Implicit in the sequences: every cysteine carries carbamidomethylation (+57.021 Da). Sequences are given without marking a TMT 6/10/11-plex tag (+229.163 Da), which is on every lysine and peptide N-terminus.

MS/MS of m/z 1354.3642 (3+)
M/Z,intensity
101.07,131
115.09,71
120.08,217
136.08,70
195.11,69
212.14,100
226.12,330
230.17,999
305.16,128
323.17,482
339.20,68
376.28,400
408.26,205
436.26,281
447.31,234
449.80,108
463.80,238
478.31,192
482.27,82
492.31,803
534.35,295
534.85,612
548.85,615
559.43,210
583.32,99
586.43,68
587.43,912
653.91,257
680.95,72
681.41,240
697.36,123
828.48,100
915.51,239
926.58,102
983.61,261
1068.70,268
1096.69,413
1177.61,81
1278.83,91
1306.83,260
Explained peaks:
* 376.28 = y1
* 447.31 = y2
* 534.35 = y3
* 681.41 = y4
* 828.48 = y5
* 915.51 = y6
* 1177.61 = y8
* 587.43 = b1
* 926.58 = b4
* 463.80 = b4^2
* 983.61 = b5
* 492.31 = b5^2
* 1096.69 = b6
* 548.85 = b6^2
* 1306.83 = b8
* 653.91 = b8^2
* 559.43 = a1
* 1068.70 = a6
* 1278.83 = a8
* 195.11 = internal-PP
* 226.12 = internal-PQ
* 323.17 = internal-PPQ
* 339.20 = internal-PQI
* 436.26 = internal-LPPQ
* 583.32 = internal-PPQIF
* 697.36 = internal-PPQIFN
* 101.07 = Imm-Q
* 120.08 = Imm-F
* 136.08 = Imm-Y
* 230.17 = whole tag
Top candidate: KPQNGIPLPPQIFNEEQYCGDFDSFFSAK, 0.90
Intensity explained: 84% | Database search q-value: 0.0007 | From protein: SH3 domain-binding glutamic acid-rich protein (Sh3bgr, Q9WUZ7) | Organism: Mus musculus | Precursor neutral mass: 4060.071 Da | Order not shown by the fragments: P2-N4, P7-L8, P9-D21, F22-D23

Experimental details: The analysed material came from Mus musculus. Sample conditions: strain: C57BL/6 background; material: tibialis anterior muscle; health: mixed: healthy and Duchenne muscular dystrophy models; time: 80 weeks of age; multiplexed genotypes: wild type, mdx, mdx52 (3 mice each); fraction: IEF fraction 47. Digestion enzyme: trypsin. MS2 spectra: HCD, acquired on Q Exactive.